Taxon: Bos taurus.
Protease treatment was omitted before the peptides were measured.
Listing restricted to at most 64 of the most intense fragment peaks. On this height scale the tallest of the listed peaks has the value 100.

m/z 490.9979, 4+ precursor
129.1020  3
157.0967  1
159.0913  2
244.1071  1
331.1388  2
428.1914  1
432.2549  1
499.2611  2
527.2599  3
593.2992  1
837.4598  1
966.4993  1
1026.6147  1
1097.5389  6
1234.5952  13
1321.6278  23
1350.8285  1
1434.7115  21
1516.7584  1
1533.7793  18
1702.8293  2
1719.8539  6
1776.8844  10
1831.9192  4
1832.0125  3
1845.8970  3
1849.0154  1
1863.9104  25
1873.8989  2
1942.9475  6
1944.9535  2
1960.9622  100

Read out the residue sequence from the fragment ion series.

From precursor m/z 490.9979 and charge 4+, the neutral mass comes to 1959.962 Da.

y series, reading in from the C-terminus, initial value water plus a proton (19.018):
y ion 432.2549: +413.2371 = a gap, left open
y ion 837.4598: +405.2049 = a gap, left open
y ion 966.4993: +129.0395 = E
y ion 1097.5389: +131.0396 = M
y ion 1234.5952: +137.0563 = H
y ion 1321.6278: +87.0326 = S
y ion 1434.7115: +113.0837 = L/I
y ion 1533.7793: +99.0678 = V
y ion 1719.8539: +186.0746 = W
y ion 1776.8844: +57.0305 = G
y ion 1863.9104: +87.0260 = S
Taking the last y ion from MH+ leaves 97.06 = P

b series, read from the N-terminus, starting from a proton (1.007):
b ion 428.1914: +427.1841 = a gap, left open
b ion 527.2599: +99.0685 = V

So far the sequence reads PSGWVLSHME[405.2049][413.2371], with masses in place of the unread parts. L is written for L/I.

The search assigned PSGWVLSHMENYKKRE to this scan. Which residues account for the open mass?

NYK accounts for the 405.2049 gap (calc. 405.201).
KRE accounts for the 413.2371 gap (calc. 413.239).
Whole peptide: calculated 1959.963 Da, measured 1959.962.

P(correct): 0.99
Matched peaks:
y3 432.2549
y6 837.4598
y7 966.4993
y8 1097.5389
y9 1234.5952
y10 1321.6278
y11 1434.7115
y12 1533.7793
y13 1719.8539
y14 1776.8844
y15 1863.9104
b4 428.1914
b5 527.2599
y12-NH3 1516.7584
y13-NH3 1702.8293
y15-H2O 1845.8970
a2 157.0967
a5 499.2611
parent 1960.9622
int. GW 244.1071
int. SGW 331.1388
Imm-W 159.0913